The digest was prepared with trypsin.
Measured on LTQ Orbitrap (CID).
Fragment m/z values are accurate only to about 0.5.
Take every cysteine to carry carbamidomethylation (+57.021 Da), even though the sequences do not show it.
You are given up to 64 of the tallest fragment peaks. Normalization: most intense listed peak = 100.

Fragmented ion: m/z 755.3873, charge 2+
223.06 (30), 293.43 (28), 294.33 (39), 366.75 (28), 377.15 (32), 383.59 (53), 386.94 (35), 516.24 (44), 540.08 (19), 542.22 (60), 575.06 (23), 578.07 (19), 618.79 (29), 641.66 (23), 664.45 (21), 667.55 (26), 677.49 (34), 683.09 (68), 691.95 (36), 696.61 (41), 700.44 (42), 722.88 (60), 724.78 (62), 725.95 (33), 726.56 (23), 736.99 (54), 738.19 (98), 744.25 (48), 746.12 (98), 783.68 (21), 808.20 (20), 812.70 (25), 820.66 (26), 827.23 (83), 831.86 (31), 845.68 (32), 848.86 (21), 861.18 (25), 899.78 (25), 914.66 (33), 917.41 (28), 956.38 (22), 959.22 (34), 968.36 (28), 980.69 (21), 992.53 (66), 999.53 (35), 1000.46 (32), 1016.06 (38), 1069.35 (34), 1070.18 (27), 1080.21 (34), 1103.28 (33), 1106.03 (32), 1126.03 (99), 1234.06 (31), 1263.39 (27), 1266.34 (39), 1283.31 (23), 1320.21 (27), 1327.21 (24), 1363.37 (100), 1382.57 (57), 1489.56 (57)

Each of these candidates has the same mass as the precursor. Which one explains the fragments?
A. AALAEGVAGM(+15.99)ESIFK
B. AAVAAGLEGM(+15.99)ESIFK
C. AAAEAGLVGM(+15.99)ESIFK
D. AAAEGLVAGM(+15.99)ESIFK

Result: B, AAVAAGLEGM(+15.99)ESIFK. Looking at matched b and y ions, we get 6 for A, 8 for B, 6 for C and 6 for D.

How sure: 0.95
Identified fragments: 683.09 -> b8; 746.12 -> parent-H2O^2+; 827.23 -> y7; 956.38 -> y8; 1016.06 -> b11; 1069.35 -> y9; 1070.18 -> y9 isotope; 1103.28 -> b12; 1363.37 -> b14